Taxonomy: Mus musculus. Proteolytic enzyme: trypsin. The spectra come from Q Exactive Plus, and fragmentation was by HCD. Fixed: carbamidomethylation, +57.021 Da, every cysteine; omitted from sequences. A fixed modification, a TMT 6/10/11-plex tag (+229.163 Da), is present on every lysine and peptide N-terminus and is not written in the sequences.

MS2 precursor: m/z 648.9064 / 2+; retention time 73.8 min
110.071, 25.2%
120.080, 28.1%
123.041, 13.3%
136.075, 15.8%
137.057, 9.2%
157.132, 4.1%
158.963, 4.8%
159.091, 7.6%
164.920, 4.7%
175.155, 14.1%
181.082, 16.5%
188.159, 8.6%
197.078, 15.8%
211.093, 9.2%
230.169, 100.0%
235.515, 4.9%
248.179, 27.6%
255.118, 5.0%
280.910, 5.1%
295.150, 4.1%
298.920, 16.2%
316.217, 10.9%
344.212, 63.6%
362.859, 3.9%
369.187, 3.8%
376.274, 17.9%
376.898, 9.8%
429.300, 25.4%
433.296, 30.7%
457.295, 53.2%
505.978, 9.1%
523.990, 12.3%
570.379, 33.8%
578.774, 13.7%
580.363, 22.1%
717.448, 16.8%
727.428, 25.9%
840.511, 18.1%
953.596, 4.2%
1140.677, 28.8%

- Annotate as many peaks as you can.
  y1 +K 376.27 | y2 +G 433.30 | y3 +F 580.36 | y4 +F 727.43 | y5 +I 840.51 | y6 +I 953.60 | b1 +N 344.21 | b2 +I 457.30 | b3 +I 570.38 | b4 +F 717.45 | a1 316.22 | a2 429.30 | imm(F) 120.08 | whole tag 230.17

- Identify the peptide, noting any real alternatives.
  1. NIIFFGK (0.99)

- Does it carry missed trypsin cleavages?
  None present.

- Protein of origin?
  Serpin B5 (Serpinb5, P70124), residues 365 to 371.

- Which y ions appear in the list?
  y1, y2, y3, y4, y5 and y6.